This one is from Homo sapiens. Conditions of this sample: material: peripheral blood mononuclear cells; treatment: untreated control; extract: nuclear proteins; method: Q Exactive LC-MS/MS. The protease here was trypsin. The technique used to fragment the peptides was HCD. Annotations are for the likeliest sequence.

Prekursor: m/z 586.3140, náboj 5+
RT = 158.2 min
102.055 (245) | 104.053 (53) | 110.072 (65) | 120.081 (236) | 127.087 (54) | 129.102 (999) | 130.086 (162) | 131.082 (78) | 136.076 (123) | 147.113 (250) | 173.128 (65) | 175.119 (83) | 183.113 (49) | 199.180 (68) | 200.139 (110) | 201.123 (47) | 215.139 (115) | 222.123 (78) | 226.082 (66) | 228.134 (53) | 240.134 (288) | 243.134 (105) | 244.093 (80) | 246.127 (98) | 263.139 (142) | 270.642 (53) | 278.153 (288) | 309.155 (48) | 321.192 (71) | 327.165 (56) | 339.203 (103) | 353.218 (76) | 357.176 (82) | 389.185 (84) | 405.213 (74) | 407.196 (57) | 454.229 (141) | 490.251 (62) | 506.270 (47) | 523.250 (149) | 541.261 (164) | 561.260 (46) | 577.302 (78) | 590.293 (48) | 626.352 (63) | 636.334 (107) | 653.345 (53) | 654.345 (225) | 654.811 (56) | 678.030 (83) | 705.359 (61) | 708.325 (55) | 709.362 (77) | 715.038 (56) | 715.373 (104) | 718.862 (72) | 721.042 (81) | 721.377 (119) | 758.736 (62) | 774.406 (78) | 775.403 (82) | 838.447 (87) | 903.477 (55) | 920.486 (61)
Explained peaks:
102.055: imm(E)
104.053: imm(M)
129.102: y1-H2O+
130.086: y1-NH3+
147.113: y1+
173.128: int SL-CO
183.113: int SL-H2O
200.139: int NL-CO
201.123: int SL
215.139: int LE-CO
222.123: b2-H2O+
226.082: int EN-H2O
228.134: int NL
240.134: b2+
243.134: int LE
244.093: int EN
278.153: y2+
321.192: b3-H2O+
339.203: b3+
357.176: int LEN
389.185: y3-H2O+
407.196: y3+
454.229: b4+
523.250: b5-H2O+
541.261: b5+
577.302: y5+
626.352: a6+
636.334: b6-H2O+
653.345: y11++
654.345: b6+
678.030: y17+++
705.359: y6+
721.042: y18+++
721.377: y18+++ M+1
758.736: y19+++
774.406: y13++
838.447: y14++
920.486: y8+
Call: [Gln->pyro-Glu]-QKVDSLLENLEKIEKEQSKQAVEMK 0.99
Modified residues: cyclisation to pyroglutamate on the N-terminus
Formula: C126H215N33O44S
Calculated mass: 2926.5321 Da
Precursor mass error: +0.5 ppm
Intensity explained: 72%
Bonds covered: 16 of 24
Protein: Heterogeneous nuclear ribonucleoproteins C1/C2 (HNRNPC, P07910)
Residues: 205-229
Taxon: Homo sapiens
Precursor neutral mass: 2926.534 Da
Residues the ladder does not order: Q1-K2, N9-E11, I13-E14, K15-Q17, S18-K19, A21-V22